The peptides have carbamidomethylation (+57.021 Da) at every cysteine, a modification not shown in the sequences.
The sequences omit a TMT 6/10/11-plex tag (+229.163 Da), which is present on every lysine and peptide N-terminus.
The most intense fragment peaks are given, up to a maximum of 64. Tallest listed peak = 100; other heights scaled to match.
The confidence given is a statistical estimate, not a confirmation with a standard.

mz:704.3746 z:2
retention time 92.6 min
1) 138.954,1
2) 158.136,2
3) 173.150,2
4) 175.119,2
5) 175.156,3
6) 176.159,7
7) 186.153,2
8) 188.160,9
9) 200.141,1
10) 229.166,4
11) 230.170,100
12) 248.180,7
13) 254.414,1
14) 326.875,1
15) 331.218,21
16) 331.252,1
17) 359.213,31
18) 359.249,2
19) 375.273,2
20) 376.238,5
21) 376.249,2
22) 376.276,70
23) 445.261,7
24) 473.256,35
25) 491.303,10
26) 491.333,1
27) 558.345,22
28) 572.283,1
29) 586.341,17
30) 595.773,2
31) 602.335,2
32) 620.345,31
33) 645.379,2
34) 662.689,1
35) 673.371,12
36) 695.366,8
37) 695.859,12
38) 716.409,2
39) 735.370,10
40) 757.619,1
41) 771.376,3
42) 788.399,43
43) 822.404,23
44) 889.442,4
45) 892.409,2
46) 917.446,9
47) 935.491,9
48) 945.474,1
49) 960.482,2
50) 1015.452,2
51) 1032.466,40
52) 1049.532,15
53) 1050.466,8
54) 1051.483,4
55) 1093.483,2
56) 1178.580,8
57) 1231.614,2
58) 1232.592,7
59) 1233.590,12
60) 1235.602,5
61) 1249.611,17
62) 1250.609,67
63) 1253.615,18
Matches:
- ENLSDEDK | 0.99
Modified residues: only the fixed ones | Chemical formula: C53[13C]8H100N12[15N]2O23 | Calculated monoisotopic mass: 1406.7295 Da | Precursor error: +3.7 ppm | Backbone bonds with an ion: 7 of 7 | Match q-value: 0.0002 | From protein: Plastin-1 (PLS1, Q14651) | Taxon: Homo sapiens | Precursor neutral mass: 1406.735 Da | Order not fixed by the main ion series: none
Fragment assignments: intact tag (230.170) | y(1) (376.276) | b(5) (788.399) | b(7) (1032.466) | b(2) (473.256) | y(3) (620.345) | b(1) (359.213) | y(5) (822.404) | a(3) (558.345) | a(1) (331.218) | b(3) (586.341) | y(7) (1049.532) | p-NH3^2 (695.859) | b(4) (673.371) | y(4) (735.370) | y(2) (491.303) | b(6) (917.446) | y(6) (935.491) | p-H2O^2 (695.366) | a(2) (445.261) | a(6) (889.442) | b(5)-NH3 (771.376) | y(3)-H2O (602.335) | y(1)-NH3 (359.249) | a(4) (645.379)

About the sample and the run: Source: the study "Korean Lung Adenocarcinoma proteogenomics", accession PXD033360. The biological source of the sample is Homo sapiens. Sample details: material: lung tissue; clinical group: never-smoker lung adenocarcinoma without EGFR or ALK alteration; extract: tryptic peptides, high-pH reversed-phase fraction, global proteome; fraction: 4. The protease here was trypsin. Fragmentation by HCD; spectra measured on Q Exactive.